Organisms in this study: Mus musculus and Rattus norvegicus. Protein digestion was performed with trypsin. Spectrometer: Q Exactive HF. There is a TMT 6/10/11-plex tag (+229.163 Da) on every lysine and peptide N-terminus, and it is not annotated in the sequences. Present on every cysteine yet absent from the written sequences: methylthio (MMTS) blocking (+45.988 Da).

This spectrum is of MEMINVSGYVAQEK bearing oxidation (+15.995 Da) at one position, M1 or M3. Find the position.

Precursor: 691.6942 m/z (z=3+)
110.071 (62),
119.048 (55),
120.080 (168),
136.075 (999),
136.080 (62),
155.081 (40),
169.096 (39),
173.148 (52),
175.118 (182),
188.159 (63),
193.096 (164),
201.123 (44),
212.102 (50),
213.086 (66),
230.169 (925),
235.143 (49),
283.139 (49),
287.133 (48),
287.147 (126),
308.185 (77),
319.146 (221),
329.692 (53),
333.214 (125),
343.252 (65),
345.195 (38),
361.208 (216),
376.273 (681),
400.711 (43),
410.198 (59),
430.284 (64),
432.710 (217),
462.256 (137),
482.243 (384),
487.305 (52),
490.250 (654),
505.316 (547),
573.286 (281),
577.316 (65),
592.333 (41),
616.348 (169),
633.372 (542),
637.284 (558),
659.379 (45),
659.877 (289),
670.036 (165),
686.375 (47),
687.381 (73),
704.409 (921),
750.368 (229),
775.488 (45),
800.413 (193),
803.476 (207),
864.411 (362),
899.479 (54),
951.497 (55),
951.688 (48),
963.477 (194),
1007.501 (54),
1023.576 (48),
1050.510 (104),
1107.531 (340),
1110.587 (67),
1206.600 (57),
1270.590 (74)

The modification is on M3: MEM(ox)INVSGYVAQEK. The observation of b1 at 361.208 and b2 at 490.250 is consistent with M3 and inconsistent with M1.

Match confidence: 99%
Ion assignments: 376.273 -> y1, 505.316 -> y2, 633.372 -> y3, 704.409 -> y4, 803.476 -> y5, 1110.587 -> y8, 361.208 -> b1, 490.250 -> b2, 637.284 -> b3, 750.368 -> b4, 864.411 -> b5, 963.477 -> b6, 1050.510 -> b7, 1107.531 -> b8, 1270.590 -> b9, 487.305 -> y2-H2O, 616.348 -> y3-NH3, 308.185 -> y3-H2O^2+, 687.381 -> y4-NH3, 573.286 -> b3-CH4SO, 686.375 -> b4-CH4SO, 800.413 -> b5-CH4SO, 899.479 -> b6-CH4SO, 1206.600 -> b9-CH4SO, 333.214 -> a1, 462.256 -> a2, 136.075 -> Imm-Y, 230.169 -> tag ion